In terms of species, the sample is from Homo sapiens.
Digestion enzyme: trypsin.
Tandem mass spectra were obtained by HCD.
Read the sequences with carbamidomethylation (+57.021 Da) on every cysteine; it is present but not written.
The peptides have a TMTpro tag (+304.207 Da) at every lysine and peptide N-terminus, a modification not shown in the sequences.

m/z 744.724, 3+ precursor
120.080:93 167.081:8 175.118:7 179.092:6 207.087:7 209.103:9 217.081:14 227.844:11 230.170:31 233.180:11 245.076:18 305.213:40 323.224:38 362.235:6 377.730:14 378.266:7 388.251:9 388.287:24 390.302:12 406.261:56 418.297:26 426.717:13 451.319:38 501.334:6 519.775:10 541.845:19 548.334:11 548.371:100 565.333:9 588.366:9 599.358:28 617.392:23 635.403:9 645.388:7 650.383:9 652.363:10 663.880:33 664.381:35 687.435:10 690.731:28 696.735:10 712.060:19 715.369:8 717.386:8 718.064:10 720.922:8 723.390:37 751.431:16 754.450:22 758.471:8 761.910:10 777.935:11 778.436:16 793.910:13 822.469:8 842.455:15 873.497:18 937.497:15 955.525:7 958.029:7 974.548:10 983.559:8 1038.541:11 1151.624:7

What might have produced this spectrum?
1. LM[Oxidation]SVADTLGTAHS[Phospho]PK: 99%

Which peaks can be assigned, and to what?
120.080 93 unknown
167.081 8 unknown
175.118 7 unknown
179.092 6 unknown
207.087 7 unknown
209.103 9 unknown
217.081 14 unknown
227.844 11 unknown
230.170 31 unknown
233.180 11 unknown
245.076 18 unknown
305.213 40 cleaved tag
323.224 38 unknown
362.235 6 unknown
377.730 14 y(4)-H3PO4^2
378.266 7 unknown
388.251 9 unknown
388.287 24 unknown
390.302 12 a(1)
406.261 56 unknown
418.297 26 b(1)
426.717 13 y(4)^2
451.319 38 y(1)
501.334 6 b(2)-CH4SO
519.775 10 unknown
541.845 19 unknown
548.334 11 unknown
548.371 100 y(2)
565.333 9 b(2)
588.366 9 b(3)-CH4SO
599.358 28 unknown
617.392 23 y(3)-H3PO4
635.403 9 unknown
645.388 7 unknown
650.383 9 unknown
652.363 10 b(3)
663.880 33 unknown
664.381 35 unknown
687.435 10 b(4)-CH4SO
690.731 28 unknown
696.735 10 unknown
712.060 19 precursor-H3PO4^3
715.369 8 y(3)
717.386 8 unknown
718.064 10 unknown
720.922 8 unknown
723.390 37 precursor-CH4SO^3
751.431 16 b(4)
754.450 22 y(4)-H3PO4
758.471 8 b(5)-CH4SO
761.910 10 unknown
777.935 11 unknown
778.436 16 unknown
793.910 13 b(13)-H3PO4^2
822.469 8 b(5)
842.455 15 unknown
873.497 18 b(6)-CH4SO
937.497 15 b(6)
955.525 7 unknown
958.029 7 unknown
974.548 10 b(7)-CH4SO
983.559 8 y(7)-H3PO4
1038.541 11 b(7)
1151.624 7 b(8)

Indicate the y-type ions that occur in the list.
y1, y2, y3 and y4.